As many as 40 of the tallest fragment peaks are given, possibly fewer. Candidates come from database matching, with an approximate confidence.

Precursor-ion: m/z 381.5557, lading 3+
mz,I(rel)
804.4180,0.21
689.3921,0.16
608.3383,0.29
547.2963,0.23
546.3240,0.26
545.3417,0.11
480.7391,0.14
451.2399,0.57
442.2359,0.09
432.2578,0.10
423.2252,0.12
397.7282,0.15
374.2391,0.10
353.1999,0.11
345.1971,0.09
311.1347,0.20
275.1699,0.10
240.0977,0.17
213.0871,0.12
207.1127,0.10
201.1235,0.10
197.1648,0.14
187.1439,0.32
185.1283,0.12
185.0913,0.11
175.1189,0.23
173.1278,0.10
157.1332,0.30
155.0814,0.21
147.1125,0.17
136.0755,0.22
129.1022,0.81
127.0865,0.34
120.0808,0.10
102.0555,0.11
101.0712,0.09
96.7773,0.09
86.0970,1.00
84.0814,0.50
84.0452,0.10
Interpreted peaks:
175.1189	y1
545.3417	y4
689.3921	y6
345.1971	y6²⁺
804.4180	y7
451.2399	y8²⁺
442.2359	y8-H2O²⁺
84.0452	imm. E-H2O
84.0814	imm. K-NH3
86.0970	imm. L/I
102.0555	imm. E
Suggested sequence: KLPDSGELKR
Est. probability: 0.99
Next best: none in contention
Modified residues: none | Chemical formula: C49H87N15O16 | Calculated monoisotopic mass: 1141.6455 Da | Intensity explained: 37% | Bonds covered: 5 of 9 | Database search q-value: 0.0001 | Precursor neutral mass: 1141.645 Da

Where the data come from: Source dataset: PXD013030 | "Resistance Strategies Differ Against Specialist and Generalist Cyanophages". Experimental condition: organism: Synechococcus; treatment: cyanophage infection. Protease: trypsin. Data were collected with HCD fragmentation on Q Exactive.